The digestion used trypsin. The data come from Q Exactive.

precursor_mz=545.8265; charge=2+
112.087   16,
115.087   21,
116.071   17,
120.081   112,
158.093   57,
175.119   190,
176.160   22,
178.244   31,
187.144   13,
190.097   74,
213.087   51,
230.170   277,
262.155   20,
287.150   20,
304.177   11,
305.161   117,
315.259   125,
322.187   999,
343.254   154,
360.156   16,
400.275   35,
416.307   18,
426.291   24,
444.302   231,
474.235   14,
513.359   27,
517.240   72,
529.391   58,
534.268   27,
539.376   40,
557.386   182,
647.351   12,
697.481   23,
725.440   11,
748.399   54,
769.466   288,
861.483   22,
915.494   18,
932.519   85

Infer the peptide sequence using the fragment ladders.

Given a precursor m/z of 545.8265 and a charge of 2+, the neutral mass equals 1089.638 Da.

y series read C-terminus first; origin at water plus a proton (19.018):
y1 175.119: +156.101 = R
y2 322.187: +147.068 = F
y4 534.268: +212.081 = maybe D + P; order not shown
y5 647.351: +113.083 = L/I
y6 748.399: +101.048 = T
From the final y ion to the whole peptide (MH+): 342.25 = L/I with the terminal +229.16

In the b series, reading runs from the N-terminus and begins at a proton (1.007):
b1 343.254: +342.247 = L/I with the terminal +229.16
b2 444.302: +101.048 = T
b3 557.386: +113.084 = L/I
b5 769.466: +212.080 = maybe D + P; order not shown
Step from the final b ion to the whole peptide (MH+ - H2O): 303.17 = maybe F + R; order not shown

That gives [+229.1629]-LTL(212.080 Da)FR; these steps do not settle the rest. L is written for L/I.

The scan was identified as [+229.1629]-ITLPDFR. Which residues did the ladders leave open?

212.080 Da is PD, whose residues add up to 212.080.
Calculated mass 1089.639 Da; observed 1089.638 Da.

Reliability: 99%
Ion assignments:
112.087 → R-NH3 immonium
120.081 → F immonium
158.093 → y1-NH3
175.119 → y1
213.087 → int(PD)
230.170 → whole tag
304.177 → y2-H2O
305.161 → y2-NH3
315.259 → a1
322.187 → y2
343.254 → b1
360.156 → int(PDF)
416.307 → a2
426.291 → b2-H2O
444.302 → b2
517.240 → y4-NH3
529.391 → a3
534.268 → y4
539.376 → b3-H2O
557.386 → b3
647.351 → y5
748.399 → y6
769.466 → b5